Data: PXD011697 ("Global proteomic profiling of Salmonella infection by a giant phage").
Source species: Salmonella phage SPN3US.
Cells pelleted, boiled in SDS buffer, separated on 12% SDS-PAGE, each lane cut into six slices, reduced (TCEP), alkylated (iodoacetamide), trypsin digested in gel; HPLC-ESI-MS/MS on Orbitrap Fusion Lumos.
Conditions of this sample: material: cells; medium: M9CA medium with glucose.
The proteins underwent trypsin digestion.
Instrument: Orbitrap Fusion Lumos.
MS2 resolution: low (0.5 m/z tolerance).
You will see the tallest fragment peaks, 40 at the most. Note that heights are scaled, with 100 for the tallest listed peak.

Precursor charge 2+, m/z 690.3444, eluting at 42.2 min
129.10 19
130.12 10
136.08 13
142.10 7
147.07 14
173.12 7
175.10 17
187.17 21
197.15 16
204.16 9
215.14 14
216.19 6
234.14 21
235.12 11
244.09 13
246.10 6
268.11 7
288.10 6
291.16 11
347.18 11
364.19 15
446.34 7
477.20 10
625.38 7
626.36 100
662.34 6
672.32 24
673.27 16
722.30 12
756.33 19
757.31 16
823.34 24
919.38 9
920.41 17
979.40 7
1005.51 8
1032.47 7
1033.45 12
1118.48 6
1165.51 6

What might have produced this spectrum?
  ITADGVTGSTWSGK, almost certain

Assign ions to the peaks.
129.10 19 y1-H2O+
130.12 10 n/a
136.08 13 n/a
142.10 7 n/a
147.07 14 y1+
173.12 7 n/a
175.10 17 n/a
187.17 21 a2+ or y2-NH3+
197.15 16 b2-H2O+
204.16 9 y2+
215.14 14 b2+
216.19 6 n/a
234.14 21 n/a
235.12 11 n/a
244.09 13 n/a
246.10 6 n/a
268.11 7 b3-H2O+
288.10 6 n/a
291.16 11 y3+
347.18 11 n/a
364.19 15 n/a
446.34 7 n/a
477.20 10 y4+
625.38 7 n/a
626.36 100 n/a
662.34 6 n/a
672.32 24 n/a
673.27 16 n/a
722.30 12 y7+
756.33 19 n/a
757.31 16 n/a
823.34 24 y8+
919.38 9 n/a
920.41 17 n/a
979.40 7 y10+
1005.51 8 n/a
1032.47 7 n/a
1033.45 12 n/a
1118.48 6 n/a
1165.51 6 y12+